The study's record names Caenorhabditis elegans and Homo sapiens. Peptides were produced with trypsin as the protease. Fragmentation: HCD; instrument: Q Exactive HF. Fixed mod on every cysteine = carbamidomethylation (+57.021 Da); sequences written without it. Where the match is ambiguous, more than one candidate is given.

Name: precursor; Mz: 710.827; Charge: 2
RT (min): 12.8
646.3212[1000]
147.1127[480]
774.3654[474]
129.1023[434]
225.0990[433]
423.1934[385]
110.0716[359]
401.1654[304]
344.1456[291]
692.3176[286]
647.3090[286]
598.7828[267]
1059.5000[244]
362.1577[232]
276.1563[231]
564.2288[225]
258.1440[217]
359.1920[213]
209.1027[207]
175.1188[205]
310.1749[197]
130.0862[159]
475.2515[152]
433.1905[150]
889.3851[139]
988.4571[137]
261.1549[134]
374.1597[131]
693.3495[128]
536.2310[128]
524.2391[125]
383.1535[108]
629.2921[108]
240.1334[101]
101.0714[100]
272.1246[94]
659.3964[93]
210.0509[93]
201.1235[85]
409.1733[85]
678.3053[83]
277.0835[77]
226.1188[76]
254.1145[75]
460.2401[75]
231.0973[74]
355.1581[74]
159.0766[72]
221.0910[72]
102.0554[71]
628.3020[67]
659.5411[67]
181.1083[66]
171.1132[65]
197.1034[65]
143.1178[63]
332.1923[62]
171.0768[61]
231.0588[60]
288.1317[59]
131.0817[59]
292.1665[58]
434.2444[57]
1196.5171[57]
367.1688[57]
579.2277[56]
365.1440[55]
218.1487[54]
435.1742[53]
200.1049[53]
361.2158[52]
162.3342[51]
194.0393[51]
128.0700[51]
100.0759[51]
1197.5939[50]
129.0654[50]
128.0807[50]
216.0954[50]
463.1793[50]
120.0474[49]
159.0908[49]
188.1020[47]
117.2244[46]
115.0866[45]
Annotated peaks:
147.1127: y1 +K
276.1563: y2 +E
475.2515: y4 +AQ
774.3654: y7 +PSD
889.3851: y8 +D
988.4571: y9 +V
1059.5000: y10 +A
598.7828: y11++ +H
225.0990: b2 +SH
362.1577: b3 +H
433.1905: b4 +A
129.1023: y1-H2O
130.0862: y1-NH3
258.1440: y2-H2O
344.1456: b3-H2O
197.1034: a2
101.0714: immonium Q
102.0554: immonium E
110.0716: immonium H
Putative peptide: SHHAVDPSDAQEK
Est. probability: 99%
Calculated monoisotopic mass: 1419.6379 Da
Explained intensity: 39%
Bonds covered: 8 of 12
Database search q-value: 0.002
Measured neutral mass: 1419.639 Da
Residues whose order the peaks leave open: S1-H2, P7-D9, A10-Q11